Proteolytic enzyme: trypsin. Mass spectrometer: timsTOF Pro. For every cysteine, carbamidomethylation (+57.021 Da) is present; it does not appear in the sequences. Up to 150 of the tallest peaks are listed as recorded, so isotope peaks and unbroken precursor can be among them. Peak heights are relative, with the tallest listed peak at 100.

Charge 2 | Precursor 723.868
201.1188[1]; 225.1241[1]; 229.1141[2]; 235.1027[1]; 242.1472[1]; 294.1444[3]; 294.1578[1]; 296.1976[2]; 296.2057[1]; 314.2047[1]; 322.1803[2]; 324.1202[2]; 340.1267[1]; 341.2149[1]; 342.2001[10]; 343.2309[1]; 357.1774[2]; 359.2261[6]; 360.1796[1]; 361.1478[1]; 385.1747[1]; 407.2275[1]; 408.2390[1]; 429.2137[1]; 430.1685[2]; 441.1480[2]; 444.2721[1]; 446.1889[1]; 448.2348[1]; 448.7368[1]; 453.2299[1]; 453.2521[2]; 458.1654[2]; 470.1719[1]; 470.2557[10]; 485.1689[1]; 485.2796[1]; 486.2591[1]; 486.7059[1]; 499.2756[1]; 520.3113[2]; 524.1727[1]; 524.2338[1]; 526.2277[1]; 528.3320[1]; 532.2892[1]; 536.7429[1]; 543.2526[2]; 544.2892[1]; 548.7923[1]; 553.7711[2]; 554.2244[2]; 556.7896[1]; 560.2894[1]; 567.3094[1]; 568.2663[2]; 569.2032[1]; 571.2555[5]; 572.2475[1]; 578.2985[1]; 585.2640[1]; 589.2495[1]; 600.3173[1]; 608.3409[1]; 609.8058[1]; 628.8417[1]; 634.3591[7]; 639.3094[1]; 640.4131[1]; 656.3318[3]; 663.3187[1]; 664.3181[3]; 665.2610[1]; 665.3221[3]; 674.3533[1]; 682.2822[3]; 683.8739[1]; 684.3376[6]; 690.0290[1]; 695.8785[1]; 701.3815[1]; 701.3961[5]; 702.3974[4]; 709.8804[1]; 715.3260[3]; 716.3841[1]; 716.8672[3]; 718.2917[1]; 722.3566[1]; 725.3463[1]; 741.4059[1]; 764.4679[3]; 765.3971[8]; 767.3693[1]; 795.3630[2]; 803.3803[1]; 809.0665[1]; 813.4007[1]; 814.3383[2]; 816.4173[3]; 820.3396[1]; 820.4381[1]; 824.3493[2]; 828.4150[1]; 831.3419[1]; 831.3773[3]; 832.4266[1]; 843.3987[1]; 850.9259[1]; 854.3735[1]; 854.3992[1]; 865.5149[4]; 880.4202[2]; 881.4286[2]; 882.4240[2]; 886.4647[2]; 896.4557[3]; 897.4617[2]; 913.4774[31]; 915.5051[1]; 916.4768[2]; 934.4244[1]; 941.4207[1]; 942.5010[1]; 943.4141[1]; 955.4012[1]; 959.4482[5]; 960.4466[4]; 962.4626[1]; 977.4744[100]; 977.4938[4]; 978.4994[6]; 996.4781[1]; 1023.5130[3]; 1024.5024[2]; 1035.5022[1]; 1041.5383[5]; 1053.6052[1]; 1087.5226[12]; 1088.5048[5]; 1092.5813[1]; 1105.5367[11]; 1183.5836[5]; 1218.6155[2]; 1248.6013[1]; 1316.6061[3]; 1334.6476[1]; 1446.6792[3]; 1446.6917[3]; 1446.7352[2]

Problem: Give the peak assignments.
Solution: y2 +M(ox)K at 294.1444 | y3 +L at 407.2275 | y4 +L at 520.3113 | y5 +N at 634.3591 | y6 +M at 765.3971 | y7 +D at 880.4202 | y8 +P at 977.4744 | y9 +Q at 1105.5367 | y10 +I at 1218.6155 | y10 2+ at 609.8058 | b2 +LD at 229.1141 | b3 +I at 342.2001 | b4 +Q at 470.2557 | b5 +P at 567.3094 | y3-CH4SO at 343.2309 | y6-CH4SO at 701.3961 | y7-CH4SO at 816.4173 | y8-CH4SO at 913.4774 | y8-H2O at 959.4482 | y9-CH4SO at 1041.5383 | y9-H2O at 1087.5226 | y9-NH3 at 1088.5048 | y11-NH3 at 1316.6061 | b4-NH3 at 453.2299 | b6-H2O at 664.3181 | b7-H2O at 795.3630 | a2 at 201.1188 | a3 at 314.2047 | int(IQ) at 242.1472 | int(NLL) at 341.2149 | int(PDMN) at 458.1654 | int(PDMNLL) at 684.3376 | y6-CH4SO iso1 at 702.3974 | y7 iso1 at 881.4286 | y7 iso2 at 882.4240 | y8-H2O iso1 at 960.4466

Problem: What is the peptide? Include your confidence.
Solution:
* LDIQPDMNLLM(ox)K (0.99)